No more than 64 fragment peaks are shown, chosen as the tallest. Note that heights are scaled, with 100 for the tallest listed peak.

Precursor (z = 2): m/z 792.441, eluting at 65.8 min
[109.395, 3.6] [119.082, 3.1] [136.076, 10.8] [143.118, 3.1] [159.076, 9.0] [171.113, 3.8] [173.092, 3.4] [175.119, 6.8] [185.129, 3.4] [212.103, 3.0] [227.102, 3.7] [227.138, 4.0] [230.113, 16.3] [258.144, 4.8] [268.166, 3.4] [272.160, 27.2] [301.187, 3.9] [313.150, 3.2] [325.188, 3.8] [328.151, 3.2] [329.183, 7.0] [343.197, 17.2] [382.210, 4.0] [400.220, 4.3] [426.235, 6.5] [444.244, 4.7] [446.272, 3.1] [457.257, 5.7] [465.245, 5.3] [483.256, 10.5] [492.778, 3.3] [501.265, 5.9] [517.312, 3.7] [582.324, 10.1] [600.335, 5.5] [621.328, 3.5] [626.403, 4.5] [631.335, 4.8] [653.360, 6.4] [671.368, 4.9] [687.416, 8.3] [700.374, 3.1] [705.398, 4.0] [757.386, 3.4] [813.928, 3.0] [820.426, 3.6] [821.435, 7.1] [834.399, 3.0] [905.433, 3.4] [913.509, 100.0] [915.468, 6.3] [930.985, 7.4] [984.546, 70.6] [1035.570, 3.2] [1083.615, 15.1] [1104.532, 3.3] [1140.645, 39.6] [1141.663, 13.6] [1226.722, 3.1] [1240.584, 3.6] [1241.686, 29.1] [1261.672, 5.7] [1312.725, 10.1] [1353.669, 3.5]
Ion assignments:
ion	m/z
y1 +R	175.119
y4 +GLT	446.272
y5 +A	517.312
y7 +GL	687.416
y9 +PE	913.509
y9^2	457.257
y10 +A	984.546
y10^2	492.778
y11 +V	1083.615
y12 +G	1140.645
y13 +T	1241.686
y14 +A	1312.725
b2 +SA	159.076
b3 +L	272.160
b4 +A	343.197
b5 +T	444.244
b6 +G	501.265
b7 +V	600.335
b8 +A	671.368
y8-NH3^2	400.220
b4-H2O	325.188
b5-H2O	426.235
b6-H2O	483.256
b7-H2O	582.324
b8-H2O	653.360
internal VA-CO	143.118
internal VA	171.113
internal AT	173.092
internal AL	185.129
internal ATG-H2O	212.103
internal PE	227.102
internal ATG	230.113
internal TGV	258.144
internal VAP	268.166
internal ATGV	329.183
Sequences that fit:
  SALATGVAPEGLAGLTR, probability 0.99
Mods: none; Molecular formula: C68H118N20O23; Intensity explained: 78%; Bonds covered: 11 of 16; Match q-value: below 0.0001; Organism: Paracoccus denitrificans; Neutral mass: 1582.867 Da

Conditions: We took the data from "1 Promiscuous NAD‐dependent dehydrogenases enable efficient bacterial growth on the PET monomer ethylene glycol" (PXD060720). The analysed material came from Paracoccus denitrificans SD1. Recorded for this sample: material: cells. Digestion protease: trypsin. Fragmentation: HCD; instrument: Orbitrap Exploris 480.